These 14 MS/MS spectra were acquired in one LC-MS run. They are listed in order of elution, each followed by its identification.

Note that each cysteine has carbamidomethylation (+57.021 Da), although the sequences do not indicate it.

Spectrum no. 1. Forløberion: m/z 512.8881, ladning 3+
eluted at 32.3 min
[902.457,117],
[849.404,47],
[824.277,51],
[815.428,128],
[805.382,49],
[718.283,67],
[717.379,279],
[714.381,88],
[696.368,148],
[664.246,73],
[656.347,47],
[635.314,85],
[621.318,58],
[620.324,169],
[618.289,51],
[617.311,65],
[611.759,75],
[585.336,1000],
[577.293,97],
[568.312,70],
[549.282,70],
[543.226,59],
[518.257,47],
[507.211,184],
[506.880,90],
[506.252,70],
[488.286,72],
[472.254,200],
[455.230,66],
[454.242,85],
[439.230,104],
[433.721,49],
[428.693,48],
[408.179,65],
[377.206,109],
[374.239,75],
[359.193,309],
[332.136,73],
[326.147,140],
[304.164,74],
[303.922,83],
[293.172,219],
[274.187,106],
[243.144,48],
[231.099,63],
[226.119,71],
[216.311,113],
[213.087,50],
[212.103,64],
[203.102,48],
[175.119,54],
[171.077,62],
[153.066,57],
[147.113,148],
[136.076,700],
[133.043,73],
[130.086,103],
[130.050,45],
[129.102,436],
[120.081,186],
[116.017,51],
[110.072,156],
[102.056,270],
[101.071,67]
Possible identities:
* QWHNDCFNCKK (confidence 99%)
PTMs: only the fixed ones
Monoisotopic mass: 1535.6398 Da
Matched intensity: 24%
Measured neutral mass: 1535.642 Da
Interpreted peaks:
ion	m/z
y1+	147.113
y4+	549.282
y6++	428.693
y8++	543.226
y9++	611.759
y1-H2O+	129.102
y1-NH3+	130.086
b5-NH3+	664.246
b5-H2O++	332.136
b6-NH3+	824.277
a1+	101.071
prec-H2O+++	506.880
prec-NH3+++	507.211
imm(H)	110.072
imm(F)	120.081
imm(C(cam))	133.043
Apparently also in the isolation window: NKQTYSTEPNNLK (3+), giving b2+ 243.144, y3+ 374.239, b4+ 472.254, y4+ 488.286, y5+ 585.336, b5+ 635.314, y6+ 714.381, y7+ 815.428, y8+ 902.457

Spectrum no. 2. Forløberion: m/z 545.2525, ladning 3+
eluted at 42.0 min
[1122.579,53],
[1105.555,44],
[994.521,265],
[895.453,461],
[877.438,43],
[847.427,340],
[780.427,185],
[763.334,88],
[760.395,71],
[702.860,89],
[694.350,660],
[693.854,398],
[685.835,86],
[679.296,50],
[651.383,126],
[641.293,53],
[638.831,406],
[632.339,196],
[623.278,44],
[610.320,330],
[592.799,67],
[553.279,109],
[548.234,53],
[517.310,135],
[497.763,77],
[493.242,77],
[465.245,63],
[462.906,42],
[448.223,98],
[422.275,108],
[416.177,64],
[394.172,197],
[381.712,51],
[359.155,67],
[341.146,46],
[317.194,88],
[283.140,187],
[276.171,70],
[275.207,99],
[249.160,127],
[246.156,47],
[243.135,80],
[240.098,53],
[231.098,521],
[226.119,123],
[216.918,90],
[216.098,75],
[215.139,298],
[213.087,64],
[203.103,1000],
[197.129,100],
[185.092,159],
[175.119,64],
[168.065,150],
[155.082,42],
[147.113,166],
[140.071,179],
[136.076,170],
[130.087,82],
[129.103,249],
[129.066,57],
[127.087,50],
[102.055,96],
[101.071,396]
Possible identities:
* LYYVCTAPHCGHR (confidence 90%)
PTMs: only the fixed ones
Monoisotopic mass: 1632.7290 Da
Matched intensity: 5%
Measured neutral mass: 1632.736 Da
Interpreted peaks:
ion	m/z
y1+	175.119
y6+	763.334
y9++	548.234
y11++	679.296
a2+	249.160
imm(Y)	136.076
Apparently also in the isolation window: TEQGPQVDETQFKK (3+), giving y1+ 147.113, b2+ 231.098, y2+ 275.207, b3+ 359.155, b4+ 416.177, y3+ 422.275, b6+ 641.293, y5+ 651.383, y6+ 780.427, y7+ 895.453, y8+ 994.521, y9+ 1122.579

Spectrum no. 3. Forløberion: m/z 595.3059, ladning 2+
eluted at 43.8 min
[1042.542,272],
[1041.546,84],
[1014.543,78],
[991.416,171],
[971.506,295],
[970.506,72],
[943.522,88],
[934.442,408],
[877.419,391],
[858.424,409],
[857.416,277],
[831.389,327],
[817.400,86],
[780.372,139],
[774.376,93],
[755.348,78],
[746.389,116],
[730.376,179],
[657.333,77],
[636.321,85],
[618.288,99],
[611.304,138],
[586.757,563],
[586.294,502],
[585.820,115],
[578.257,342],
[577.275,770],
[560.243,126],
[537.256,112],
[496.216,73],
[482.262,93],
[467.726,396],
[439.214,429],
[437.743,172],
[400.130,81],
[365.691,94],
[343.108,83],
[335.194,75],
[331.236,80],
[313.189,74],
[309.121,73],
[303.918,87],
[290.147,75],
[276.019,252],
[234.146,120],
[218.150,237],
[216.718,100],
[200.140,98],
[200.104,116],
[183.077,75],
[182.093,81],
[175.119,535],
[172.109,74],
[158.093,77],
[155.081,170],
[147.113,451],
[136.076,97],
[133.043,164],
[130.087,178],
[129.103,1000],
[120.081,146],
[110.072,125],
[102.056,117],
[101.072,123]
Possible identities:
* VGVGPGSVCTTR (confidence 90%)
PTMs: only the fixed ones
Monoisotopic mass: 1188.5921 Da
Matched intensity: 34%
Measured neutral mass: 1188.597 Da
Interpreted peaks:
ion	m/z
y1+	175.119
y5+	636.321
y7+	780.372
y8+	877.419
y8++	439.214
y9+	934.442
y9++	467.726
b4+	313.189
y1-NH3+	158.093
y11-NH3++	537.256
a2+	129.103
prec-H2O++	586.294
imm(C(cam))	133.043
Apparently also in the isolation window: QACGYEFTSK (2+), giving y1+ 147.113, b2+ 200.104, y2+ 234.146, y3+ 335.194, y4+ 482.262, y5+ 611.304, y7+ 831.389, y8+ 991.416

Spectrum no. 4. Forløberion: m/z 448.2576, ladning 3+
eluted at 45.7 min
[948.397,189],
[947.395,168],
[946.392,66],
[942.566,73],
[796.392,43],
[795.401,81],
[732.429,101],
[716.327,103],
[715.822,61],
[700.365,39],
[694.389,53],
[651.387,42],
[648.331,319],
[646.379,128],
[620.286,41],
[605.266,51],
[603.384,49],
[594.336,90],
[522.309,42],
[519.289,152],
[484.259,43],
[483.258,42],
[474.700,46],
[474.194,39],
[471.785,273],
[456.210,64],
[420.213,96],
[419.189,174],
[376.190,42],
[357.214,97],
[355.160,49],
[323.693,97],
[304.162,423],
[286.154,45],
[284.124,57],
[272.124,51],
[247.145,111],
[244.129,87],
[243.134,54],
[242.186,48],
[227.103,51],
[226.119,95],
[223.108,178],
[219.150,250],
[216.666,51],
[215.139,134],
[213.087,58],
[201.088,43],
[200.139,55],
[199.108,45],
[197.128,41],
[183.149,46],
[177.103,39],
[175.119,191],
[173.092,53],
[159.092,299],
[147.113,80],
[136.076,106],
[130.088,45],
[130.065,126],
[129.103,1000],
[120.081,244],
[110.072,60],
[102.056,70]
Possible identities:
* IEGTPLETVQKK (confidence 90%)
PTMs: none
Monoisotopic mass: 1341.7504 Da
Matched intensity: 27%
Measured neutral mass: 1341.751 Da
Interpreted peaks:
ion	m/z
y1+	147.113
y5+	603.384
y6+	732.429
y8+	942.566
y8++	471.785
y9++	522.309
b2+	243.134
y1-H2O+	129.103
y1-NH3+	130.088
a2+	215.139
imm(E)	102.056
Apparently also in the isolation window: IKDPDAAKPEDWDER (4+), giving y1+ 175.119, b2+ 242.186, y2+ 304.162, b3+ 357.214, y3+ 419.189, y4+ 605.266, y7+ 946.392

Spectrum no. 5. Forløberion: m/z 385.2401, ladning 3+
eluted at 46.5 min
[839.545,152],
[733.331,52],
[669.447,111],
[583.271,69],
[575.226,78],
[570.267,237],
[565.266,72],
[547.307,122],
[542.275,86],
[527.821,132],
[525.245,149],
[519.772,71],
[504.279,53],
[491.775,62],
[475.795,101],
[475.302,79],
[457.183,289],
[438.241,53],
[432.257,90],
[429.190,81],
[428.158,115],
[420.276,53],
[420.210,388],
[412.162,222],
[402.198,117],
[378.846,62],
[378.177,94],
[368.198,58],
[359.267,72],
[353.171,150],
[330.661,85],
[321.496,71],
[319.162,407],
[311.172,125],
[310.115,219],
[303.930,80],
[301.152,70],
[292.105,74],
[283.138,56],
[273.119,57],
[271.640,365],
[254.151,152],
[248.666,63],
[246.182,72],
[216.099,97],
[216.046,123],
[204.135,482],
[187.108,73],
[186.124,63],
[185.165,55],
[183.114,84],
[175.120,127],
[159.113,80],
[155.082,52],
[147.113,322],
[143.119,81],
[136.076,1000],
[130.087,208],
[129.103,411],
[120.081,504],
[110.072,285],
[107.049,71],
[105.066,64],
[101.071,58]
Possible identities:
* VSQGLGLRPVK (confidence 90%)
PTMs: none
Monoisotopic mass: 1152.6979 Da
Matched intensity: 18%
Measured neutral mass: 1152.698 Da
Interpreted peaks:
ion	m/z
y1+	147.113
y2+	246.182
y6+	669.447
y8+	839.545
y8++	420.276
y10++	527.821
b2+	187.108
y1-H2O+	129.103
y1-NH3+	130.087
y9-NH3++	475.795
a2+	159.113
imm(Q)	101.071

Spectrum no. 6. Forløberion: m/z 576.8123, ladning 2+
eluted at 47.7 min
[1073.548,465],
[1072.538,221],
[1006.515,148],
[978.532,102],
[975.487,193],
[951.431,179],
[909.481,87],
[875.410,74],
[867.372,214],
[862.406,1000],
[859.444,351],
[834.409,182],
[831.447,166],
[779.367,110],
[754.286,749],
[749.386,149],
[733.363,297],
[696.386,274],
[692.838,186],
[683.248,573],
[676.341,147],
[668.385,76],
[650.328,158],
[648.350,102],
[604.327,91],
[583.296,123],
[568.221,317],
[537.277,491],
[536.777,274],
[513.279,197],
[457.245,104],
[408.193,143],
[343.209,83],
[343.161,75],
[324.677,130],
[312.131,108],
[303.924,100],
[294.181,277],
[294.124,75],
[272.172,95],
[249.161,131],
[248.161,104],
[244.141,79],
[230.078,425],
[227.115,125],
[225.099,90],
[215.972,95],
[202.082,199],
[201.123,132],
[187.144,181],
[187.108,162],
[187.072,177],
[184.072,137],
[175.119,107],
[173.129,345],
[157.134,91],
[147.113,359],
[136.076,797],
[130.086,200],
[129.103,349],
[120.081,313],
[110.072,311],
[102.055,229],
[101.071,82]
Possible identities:
* SRPGNALYFK (confidence 99%)
PTMs: none
Monoisotopic mass: 1151.6087 Da
Matched intensity: 27%
Measured neutral mass: 1151.610 Da
Interpreted peaks:
ion	m/z
y1+	147.113
y2+	294.181
y3+	457.245
y8+	909.481
b2+	244.141
b6+	583.296
b7+	696.386
b8+	859.444
b9+	1006.515
y1-H2O+	129.103
y1-NH3+	130.086
b2-NH3+	227.115
a7+	668.385
a8+	831.447
imm(F)	120.081
imm(Y)	136.076
Apparently also in the isolation window: NDISSHPPVEGSYAPR (3+), giving y1+ 175.119, b2+ 230.078, y2+ 272.172, b3+ 343.161, y3+ 343.209, y6+ 650.328, y7+ 779.367, y9+ 975.487, y10+ 1072.538

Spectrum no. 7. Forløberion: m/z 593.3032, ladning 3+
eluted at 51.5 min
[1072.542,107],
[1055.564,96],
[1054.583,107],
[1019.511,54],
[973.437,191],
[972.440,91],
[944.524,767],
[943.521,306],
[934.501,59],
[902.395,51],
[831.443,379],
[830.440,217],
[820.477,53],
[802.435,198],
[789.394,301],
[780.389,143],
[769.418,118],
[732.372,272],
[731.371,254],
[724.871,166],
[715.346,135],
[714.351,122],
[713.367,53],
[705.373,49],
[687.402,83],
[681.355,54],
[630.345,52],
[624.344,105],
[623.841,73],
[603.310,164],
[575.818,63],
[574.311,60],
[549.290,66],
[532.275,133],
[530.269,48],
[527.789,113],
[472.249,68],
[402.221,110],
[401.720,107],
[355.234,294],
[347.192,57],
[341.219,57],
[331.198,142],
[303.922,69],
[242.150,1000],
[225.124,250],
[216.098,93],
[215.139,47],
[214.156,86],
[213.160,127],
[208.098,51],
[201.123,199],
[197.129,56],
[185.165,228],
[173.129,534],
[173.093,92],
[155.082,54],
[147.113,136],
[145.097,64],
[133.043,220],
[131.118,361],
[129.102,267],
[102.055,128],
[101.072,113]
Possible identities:
* SLESDVKEDTSGNLRK (confidence 90%)
PTMs: none
Monoisotopic mass: 1776.8854 Da
Matched intensity: 22%
Measured neutral mass: 1776.888 Da
Interpreted peaks:
ion	m/z
y1+	147.113
y9+	1019.511
y10++	574.311
y11++	623.841
y12++	681.355
y13++	724.871
y14++	789.394
b2+	201.123
y1-H2O+	129.102
y14-H2O++	780.389
a2+	173.129
imm(E)	102.055
y11++ isotope	624.344

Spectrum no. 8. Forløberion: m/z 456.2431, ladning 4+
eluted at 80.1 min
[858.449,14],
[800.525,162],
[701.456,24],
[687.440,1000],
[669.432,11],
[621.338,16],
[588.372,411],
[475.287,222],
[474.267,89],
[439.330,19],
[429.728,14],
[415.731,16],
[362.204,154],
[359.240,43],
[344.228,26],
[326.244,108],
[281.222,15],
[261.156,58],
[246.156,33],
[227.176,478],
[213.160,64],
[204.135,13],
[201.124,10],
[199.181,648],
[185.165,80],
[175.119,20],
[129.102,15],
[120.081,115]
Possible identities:
* KKWDSNVIETFDIAR (confidence 90%)
PTMs: none
Monoisotopic mass: 1820.9421 Da
Matched intensity: 9%
Measured neutral mass: 1820.943 Da
Interpreted peaks:
ion	m/z
y1+	175.119
y2+	246.156
y3+	359.240
y4+	474.267
y5+	621.338
b2++	129.102
b7+	858.449
b7++	429.728
imm(F)	120.081

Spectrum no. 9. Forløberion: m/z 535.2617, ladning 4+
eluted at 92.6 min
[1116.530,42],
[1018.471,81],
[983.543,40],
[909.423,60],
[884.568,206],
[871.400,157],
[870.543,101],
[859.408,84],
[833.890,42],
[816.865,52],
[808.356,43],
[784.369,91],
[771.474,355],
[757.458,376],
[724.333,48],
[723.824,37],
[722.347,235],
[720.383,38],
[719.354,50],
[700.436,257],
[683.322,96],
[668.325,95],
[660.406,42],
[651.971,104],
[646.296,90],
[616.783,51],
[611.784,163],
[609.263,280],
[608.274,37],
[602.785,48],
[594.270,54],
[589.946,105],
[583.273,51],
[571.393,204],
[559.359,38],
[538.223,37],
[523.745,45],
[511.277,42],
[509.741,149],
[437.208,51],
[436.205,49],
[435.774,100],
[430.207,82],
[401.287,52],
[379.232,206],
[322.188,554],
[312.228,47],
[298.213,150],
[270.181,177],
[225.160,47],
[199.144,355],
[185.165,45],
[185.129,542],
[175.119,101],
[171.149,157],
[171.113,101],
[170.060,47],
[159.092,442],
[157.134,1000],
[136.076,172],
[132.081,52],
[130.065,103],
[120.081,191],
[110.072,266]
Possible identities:
* ALWTNDHALAWHLGDDFR (confidence 99%)
PTMs: none
Monoisotopic mass: 2137.0130 Da
Matched intensity: 46%
Measured neutral mass: 2137.018 Da
Interpreted peaks:
ion	m/z
y1+	175.119
y2+	322.188
y5+	609.263
y6+	722.347
y7+	859.408
y7++	430.207
y9+	1116.530
y12++	719.354
y14++	833.890
y15+++	589.946
y16+++	651.971
b2+	185.129
b8+	909.423
b6-H2O+	683.322
a2+	157.134
imm(H)	110.072
imm(F)	120.081
imm(W)	159.092
Apparently also in the isolation window: LGVLGFFSTGDQHAR (3+), giving b2+ 171.113, b3+ 270.181, y4+ 511.277, y7+ 784.369, y8+ 871.400, y9+ 1018.471

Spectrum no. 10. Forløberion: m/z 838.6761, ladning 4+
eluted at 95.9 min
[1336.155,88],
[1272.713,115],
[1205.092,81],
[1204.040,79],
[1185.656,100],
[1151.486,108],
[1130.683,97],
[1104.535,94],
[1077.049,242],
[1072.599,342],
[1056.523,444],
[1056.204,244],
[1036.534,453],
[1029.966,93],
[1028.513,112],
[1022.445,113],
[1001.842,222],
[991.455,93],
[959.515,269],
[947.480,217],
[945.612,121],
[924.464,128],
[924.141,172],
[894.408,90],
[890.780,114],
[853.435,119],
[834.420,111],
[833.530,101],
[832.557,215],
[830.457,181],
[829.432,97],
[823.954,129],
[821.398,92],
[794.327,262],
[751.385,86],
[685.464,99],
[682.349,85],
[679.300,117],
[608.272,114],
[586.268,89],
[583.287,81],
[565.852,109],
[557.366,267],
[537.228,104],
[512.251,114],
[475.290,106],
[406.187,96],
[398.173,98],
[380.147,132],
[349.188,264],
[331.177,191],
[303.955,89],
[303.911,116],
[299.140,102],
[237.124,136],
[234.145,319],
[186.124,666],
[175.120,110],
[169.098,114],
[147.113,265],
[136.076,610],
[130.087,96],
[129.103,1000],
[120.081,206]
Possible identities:
* GKYYAVNFPMRDGIDDESYGQIFKPIISK (confidence 90%)
PTMs: none
Monoisotopic mass: 3350.6645 Da
Matched intensity: 50%
Measured neutral mass: 3350.675 Da
Interpreted peaks:
ion	m/z
y1+	147.113
y2+	234.145
y5+	557.366
y6+	685.464
y8+	945.612
y10+	1130.683
y10++	565.852
y23+++	890.780
y25+++	947.480
y26+++	1001.842
b2+	186.124
b3+	349.188
b4+	512.251
b5+	583.287
b6+	682.349
b18++	1029.966
b21++	1204.040
y1-H2O+	129.103
y1-NH3+	130.087
b2-NH3+	169.098
b3-H2O+	331.177
prec-NH3++++	834.420
internal ESY	380.147
internal YYA	398.173
imm(F)	120.081
imm(Y)	136.076

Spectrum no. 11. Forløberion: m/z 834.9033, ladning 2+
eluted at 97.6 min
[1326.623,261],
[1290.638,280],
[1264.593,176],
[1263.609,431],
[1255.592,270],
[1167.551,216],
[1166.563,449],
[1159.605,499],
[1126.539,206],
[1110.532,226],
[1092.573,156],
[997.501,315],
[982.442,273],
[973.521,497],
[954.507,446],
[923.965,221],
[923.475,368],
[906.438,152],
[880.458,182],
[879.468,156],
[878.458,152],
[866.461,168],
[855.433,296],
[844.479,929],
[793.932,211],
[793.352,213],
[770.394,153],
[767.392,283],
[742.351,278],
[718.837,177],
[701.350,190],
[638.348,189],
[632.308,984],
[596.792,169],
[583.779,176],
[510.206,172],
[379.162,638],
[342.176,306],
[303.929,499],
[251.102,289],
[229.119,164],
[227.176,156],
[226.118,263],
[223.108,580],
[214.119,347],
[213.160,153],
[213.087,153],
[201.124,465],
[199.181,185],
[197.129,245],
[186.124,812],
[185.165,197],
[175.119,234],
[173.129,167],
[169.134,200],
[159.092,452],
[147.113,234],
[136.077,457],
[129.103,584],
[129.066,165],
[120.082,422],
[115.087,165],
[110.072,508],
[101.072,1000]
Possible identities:
* SYQMWEPLELTSGK (confidence 90%)
PTMs: none
Monoisotopic mass: 1667.7865 Da
Matched intensity: 37%
Measured neutral mass: 1667.792 Da
Interpreted peaks:
ion	m/z
y1+	147.113
y8+	844.479
y9+	973.521
y10+	1159.605
y11+	1290.638
b2+	251.102
b3+	379.162
b4+	510.206
y1-H2O+	129.103
y2-H2O+	186.124
y12-NH3++	701.350
a2+	223.108
imm(Q)	101.072
imm(Y)	136.077
imm(W)	159.092

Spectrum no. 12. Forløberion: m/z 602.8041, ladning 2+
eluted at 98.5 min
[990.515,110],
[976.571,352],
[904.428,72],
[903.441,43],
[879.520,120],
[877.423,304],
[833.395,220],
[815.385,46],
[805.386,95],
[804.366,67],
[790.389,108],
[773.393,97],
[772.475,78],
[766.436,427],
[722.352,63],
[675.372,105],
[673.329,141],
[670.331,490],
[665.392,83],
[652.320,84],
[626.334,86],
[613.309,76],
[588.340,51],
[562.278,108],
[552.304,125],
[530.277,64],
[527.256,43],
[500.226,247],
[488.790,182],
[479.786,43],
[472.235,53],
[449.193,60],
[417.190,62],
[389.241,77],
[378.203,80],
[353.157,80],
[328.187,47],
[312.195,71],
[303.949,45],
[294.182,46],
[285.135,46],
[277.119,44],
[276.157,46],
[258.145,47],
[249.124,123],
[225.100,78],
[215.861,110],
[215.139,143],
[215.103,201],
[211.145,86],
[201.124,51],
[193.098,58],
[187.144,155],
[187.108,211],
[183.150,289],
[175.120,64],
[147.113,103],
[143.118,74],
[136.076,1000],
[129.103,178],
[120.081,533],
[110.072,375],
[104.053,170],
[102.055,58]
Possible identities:
* DVISDLLCNR (confidence 90%)
PTMs: only the fixed ones
Monoisotopic mass: 1203.5918 Da
Matched intensity: 13%
Measured neutral mass: 1203.594 Da
Interpreted peaks:
ion	m/z
y1+	175.120
y3+	449.193
y4+	562.278
y6+	790.389
y7+	877.423
y8+	990.515
b2+	215.103
b3+	328.187
a2+	187.108
Apparently also in the isolation window: HSQFIGYPITLYLEK (3+), giving y1+ 147.113, b2+ 225.100, y2+ 276.157, b3+ 353.157, y3+ 389.241, b4+ 500.226, y4+ 552.304, b5+ 613.309, y5+ 665.392, b6+ 670.331, y6+ 766.436, b7+ 833.395, y7+ 879.520, y8+ 976.571

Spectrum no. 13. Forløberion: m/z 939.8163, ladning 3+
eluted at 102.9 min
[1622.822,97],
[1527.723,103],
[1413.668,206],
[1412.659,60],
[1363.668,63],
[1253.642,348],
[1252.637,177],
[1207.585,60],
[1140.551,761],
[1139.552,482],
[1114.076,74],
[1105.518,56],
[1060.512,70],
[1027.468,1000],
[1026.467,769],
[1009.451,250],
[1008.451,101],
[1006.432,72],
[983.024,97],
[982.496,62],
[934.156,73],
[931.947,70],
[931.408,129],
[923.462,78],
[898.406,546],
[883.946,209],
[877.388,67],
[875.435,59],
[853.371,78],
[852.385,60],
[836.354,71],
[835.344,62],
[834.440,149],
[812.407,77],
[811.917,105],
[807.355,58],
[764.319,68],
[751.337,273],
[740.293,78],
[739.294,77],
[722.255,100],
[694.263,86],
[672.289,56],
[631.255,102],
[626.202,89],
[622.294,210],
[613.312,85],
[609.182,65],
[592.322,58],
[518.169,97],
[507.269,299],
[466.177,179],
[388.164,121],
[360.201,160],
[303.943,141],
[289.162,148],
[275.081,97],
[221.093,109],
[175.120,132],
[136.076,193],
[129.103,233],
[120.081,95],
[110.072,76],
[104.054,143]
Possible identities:
* AVNAHVELGYSTLVGVFHTEYGALNR (confidence 90%)
PTMs: none
Monoisotopic mass: 2816.4246 Da
Matched intensity: 12%
Measured neutral mass: 2816.427 Da
Interpreted peaks:
ion	m/z
y1+	175.120
y2+	289.162
y8+	923.462
y9+	1060.512
y10+	1207.585
y12+	1363.668
b6+	592.322
b8+	834.440
prec-NH3+++	934.156
imm(H)	110.072
imm(F)	120.081
imm(Y)	136.076
Apparently also in the isolation window: YGMNCLIQFEDFANR (2+), giving b2+ 221.093, y3+ 360.201, b4+ 466.177, y4+ 507.269, y5+ 622.294, b5+ 626.202, b6+ 739.294, y6+ 751.337, y7+ 898.406, y8+ 1026.467, y9+ 1139.552, y10+ 1252.637, y11+ 1412.659

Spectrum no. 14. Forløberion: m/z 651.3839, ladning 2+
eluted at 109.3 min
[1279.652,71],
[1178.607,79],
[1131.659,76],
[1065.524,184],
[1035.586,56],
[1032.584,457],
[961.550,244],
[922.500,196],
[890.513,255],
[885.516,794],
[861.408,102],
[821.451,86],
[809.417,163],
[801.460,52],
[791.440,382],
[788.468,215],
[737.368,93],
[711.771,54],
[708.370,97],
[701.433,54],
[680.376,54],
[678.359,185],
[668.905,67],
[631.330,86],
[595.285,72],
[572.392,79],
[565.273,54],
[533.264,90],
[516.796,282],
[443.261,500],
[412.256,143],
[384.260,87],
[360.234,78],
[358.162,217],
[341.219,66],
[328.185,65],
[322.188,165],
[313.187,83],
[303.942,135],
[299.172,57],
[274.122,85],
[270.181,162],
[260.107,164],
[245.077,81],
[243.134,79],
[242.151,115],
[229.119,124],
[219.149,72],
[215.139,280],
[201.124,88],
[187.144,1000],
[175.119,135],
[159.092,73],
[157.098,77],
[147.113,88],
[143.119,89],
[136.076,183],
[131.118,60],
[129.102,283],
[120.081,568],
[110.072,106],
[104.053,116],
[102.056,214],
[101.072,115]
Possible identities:
* VGLAAVIIQDFR (confidence 99%)
PTMs: none
Monoisotopic mass: 1300.7503 Da
Matched intensity: 36%
Measured neutral mass: 1300.753 Da
Interpreted peaks:
ion	m/z
y1+	175.119
y2+	322.188
y4+	565.273
y5+	678.359
y6+	791.440
y7+	890.513
y8+	961.550
y9+	1032.584
y9++	516.796
b2+	157.098
b3+	270.181
b4+	341.219
b5+	412.256
a2+	129.102
a5+	384.260
internal GLA	242.151
internal GLAA	313.187
imm(Q)	101.072
imm(F)	120.081

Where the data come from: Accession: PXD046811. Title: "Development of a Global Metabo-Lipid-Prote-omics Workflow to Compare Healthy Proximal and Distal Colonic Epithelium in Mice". This sample is of Mus musculus origin. The protein sample was treated with trypsin for digestion. Fragmentation: HCD; instrument: Q Exactive HF-X.